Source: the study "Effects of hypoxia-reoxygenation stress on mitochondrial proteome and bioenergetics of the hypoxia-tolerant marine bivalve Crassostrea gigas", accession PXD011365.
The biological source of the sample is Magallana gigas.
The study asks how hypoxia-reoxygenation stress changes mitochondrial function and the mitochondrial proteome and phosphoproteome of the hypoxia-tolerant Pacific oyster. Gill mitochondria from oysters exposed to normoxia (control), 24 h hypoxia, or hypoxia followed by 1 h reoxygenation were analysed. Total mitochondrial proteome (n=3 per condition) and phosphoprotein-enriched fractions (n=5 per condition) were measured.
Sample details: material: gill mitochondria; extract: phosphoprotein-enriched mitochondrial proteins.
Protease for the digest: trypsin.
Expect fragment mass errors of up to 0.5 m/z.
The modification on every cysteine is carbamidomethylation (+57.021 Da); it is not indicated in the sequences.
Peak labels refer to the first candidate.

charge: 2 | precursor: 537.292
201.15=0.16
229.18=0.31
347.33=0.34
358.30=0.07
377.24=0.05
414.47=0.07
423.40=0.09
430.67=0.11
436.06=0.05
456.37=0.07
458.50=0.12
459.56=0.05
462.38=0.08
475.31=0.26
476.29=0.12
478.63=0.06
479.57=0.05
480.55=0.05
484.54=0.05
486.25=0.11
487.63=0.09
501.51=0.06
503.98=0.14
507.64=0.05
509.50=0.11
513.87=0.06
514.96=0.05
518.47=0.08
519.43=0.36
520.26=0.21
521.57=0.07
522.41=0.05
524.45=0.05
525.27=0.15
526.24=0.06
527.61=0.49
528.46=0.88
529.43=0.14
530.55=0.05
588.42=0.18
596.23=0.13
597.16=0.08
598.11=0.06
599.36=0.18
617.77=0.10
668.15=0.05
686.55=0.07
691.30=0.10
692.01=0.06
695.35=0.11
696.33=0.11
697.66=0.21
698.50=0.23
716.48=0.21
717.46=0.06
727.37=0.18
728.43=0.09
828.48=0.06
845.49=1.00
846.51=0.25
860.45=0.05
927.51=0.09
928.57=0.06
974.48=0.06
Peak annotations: 347.33 = y_3 +SIK; 475.31 = y_4 +Q; 588.42 = y_5 +L; 716.48 = y_6 +Q; 845.49 = y_7 +E; 423.40 = y_7++; 974.48 = y_8 +E; 229.18 = b_2 +VE; 358.30 = b_3 +E; 486.25 = b_4 +Q; 599.36 = b_5 +L; 727.37 = b_6 +Q; 927.51 = b_8 +SI; 698.50 = y_6-H2O; 828.48 = y_7-NH3; 201.15 = a_2; 528.46 = parent-H2O++; 717.46 = y_6 13C; 728.43 = b_6 13C; 846.51 = y_7 13C; 928.57 = b_8 13C
ID: VEEQLQSIK, 0.90
Modifications: none | Matched intensity: 53% | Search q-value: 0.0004 | Measured neutral mass: 1072.569 Da | Order not shown by the fragments: S7-I8